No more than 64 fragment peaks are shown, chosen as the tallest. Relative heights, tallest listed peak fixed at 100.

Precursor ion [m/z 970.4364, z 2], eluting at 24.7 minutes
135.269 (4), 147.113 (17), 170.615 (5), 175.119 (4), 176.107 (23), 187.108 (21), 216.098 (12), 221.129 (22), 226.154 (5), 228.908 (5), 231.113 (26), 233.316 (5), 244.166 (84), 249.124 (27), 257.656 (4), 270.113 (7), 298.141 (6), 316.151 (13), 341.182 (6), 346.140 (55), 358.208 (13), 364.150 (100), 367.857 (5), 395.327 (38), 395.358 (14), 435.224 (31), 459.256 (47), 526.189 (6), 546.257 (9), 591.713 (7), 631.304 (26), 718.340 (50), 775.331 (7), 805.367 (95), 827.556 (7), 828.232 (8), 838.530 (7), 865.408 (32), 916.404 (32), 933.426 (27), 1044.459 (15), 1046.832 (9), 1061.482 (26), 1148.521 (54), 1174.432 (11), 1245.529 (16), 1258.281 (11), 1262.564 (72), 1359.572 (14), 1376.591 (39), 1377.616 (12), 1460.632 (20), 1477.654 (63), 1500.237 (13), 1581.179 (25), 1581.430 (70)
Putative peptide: FTDVTNNSQQSSGDTNPK, near certain, 99%
Modifications: none
Elemental formula: C78H122N24O34
Error: +1.4 ppm
Explained intensity: 72%
Bond coverage: 15 of 17
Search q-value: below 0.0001
Protein: phospholipase A2 (A0A5K4FAR8)
Location: 598-615
Observed mass: 1938.858 Da
Order not fixed by the main ion series: F1-T2, G13-D14
Ions assigned: 147.113 -> y1 +K, 244.166 -> y2 +P, 358.208 -> y3 +N, 459.256 -> y4 +T, 631.304 -> y6 +GD, 718.340 -> y7 +S, 805.367 -> y8 +S, 933.426 -> y9 +Q, 1061.482 -> y10 +Q, 1148.521 -> y11 +S, 1262.564 -> y12 +N, 1376.591 -> y13 +N, 1477.654 -> y14 +T, 249.124 -> b2 +FT, 364.150 -> b3 +D, 226.154 -> y2-H2O, 341.182 -> y3-NH3, 916.404 -> y9-NH3, 1044.459 -> y10-NH3, 1245.529 -> y12-NH3, 1359.572 -> y13-NH3, 1460.632 -> y14-NH3, 231.113 -> b2-H2O, 346.140 -> b3-H2O, 546.257 -> b5-H2O, 775.331 -> b7-NH3, 221.129 -> a2, 216.098 -> internal TN, 298.141 -> internal TDV-H2O, 316.151 -> internal TDV

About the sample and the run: Sample from Schistosoma mansoni. The study maps the proteins of the esophagus and gut of adult Schistosoma mansoni to find vaccine candidates targeted by protective immunity. Dissected esophageal fragments and male heads were compared by shotgun proteomics with the posterior third of the male body, used as a reference proteome for relative quantification. Recorded for this sample: material: esophageal fragment; time: adult, 45 days after mouse infection. Proteins were cut into peptides with trypsin.